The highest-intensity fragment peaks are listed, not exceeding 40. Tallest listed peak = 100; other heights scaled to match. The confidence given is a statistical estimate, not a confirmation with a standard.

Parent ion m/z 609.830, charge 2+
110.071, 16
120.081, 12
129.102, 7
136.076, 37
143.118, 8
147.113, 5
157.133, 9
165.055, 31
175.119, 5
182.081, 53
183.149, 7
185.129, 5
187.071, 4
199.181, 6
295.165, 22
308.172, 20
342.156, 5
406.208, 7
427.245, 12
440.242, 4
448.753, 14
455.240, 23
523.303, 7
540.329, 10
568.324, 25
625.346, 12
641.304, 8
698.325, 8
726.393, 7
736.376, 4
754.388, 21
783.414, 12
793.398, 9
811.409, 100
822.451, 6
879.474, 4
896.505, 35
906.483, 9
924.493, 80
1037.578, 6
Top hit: LGHFLGEGLIY (99%)
Formula: C59H87N13O15
Monoisotopic mass: 1217.6445 Da
Bond coverage: 8 of 10
Protein match: Bifunctional NAD(P)H-hydrate repair enzyme (nnrD, A0A857DJ22)
Neutral mass: 1217.645 Da
Order not fixed by the main ion series: L1-H3
Identified fragments: y1+ 182.081; y2+ 295.165; b3+ 308.172; b4+ 455.240; b5+ 568.324; b6+ 625.346; b7+ 754.388; b8+ 811.409; b8++ 406.208; b9+ 924.493; b10+ 1037.578; b7-H2O+ 736.376; b8-H2O+ 793.398; b9-H2O+ 906.483; a2+ 143.118; a4+ 427.245; a5+ 540.329; a7+ 726.393; a8+ 783.414; internal GE 187.071; internal GHF 342.156; Imm-H 110.071; Imm-F 120.081; Imm-Y 136.076

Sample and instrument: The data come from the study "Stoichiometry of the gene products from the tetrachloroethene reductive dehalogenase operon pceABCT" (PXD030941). Sample source (organism): Dehalobacter restrictus. The digesting enzyme was trypsin. Instrument used: Orbitrap Exploris 480. Fragmentation used: HCD.